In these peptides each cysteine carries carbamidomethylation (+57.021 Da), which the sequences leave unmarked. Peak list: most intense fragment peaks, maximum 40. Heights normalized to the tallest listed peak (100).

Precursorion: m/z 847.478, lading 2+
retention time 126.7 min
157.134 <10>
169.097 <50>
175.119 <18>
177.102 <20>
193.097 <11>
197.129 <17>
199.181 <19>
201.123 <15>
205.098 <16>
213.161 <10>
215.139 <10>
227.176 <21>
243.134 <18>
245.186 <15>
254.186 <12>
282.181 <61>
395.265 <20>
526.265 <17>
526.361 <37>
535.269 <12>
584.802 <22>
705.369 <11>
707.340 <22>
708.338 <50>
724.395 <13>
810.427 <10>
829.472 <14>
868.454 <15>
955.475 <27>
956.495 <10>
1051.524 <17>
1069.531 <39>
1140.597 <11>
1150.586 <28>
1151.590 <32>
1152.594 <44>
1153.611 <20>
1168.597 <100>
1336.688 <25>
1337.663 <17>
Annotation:
- 245.19: y2 +LL
- 526.36: y5 +PAI
- 724.40: b7
- 868.45: b9 +GS
- 1069.53: b11 +SN
- 535.27: b11^2
- 1168.60: b12 +V
- 584.80: b12^2
- 1336.69: b14 +PA
- 227.18: y2-H2O
- 1051.52: b11-H2O
- 526.27: b11-H2O^2
- 1150.59: b12-H2O
- 1140.60: a12
- 169.10: int(PA)
- 197.13: int(VP)
- 215.14: int(TL)
- 282.18: int(PAI)
- 395.27: int(PAIL)
- 1151.59: b12-H2O M+1
- 1152.59: b12-H2O M+2
Peptide: VAHTTTLGSSNVPAILL, probability 90%
Mods: none; Molecular formula: C75H128N20O24; Matched intensity: 65%; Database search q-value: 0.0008; From protein: Adenosylmethionine-8-amino-7-oxononanoate aminotransferase (bioA, O66557); Residues: 81-97; Taxon: Aquifex aeolicus

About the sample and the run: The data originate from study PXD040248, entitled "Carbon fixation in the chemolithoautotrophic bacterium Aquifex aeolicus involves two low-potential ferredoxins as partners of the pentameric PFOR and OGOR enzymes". The material is from Aquifex aeolicus. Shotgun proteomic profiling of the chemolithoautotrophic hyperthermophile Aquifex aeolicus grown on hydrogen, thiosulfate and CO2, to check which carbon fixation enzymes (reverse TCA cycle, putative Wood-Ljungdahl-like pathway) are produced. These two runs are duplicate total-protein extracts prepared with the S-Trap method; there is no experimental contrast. Enzyme: trypsin. The mass spectrometer used was Q Exactive, with HCD as the fragmentation method.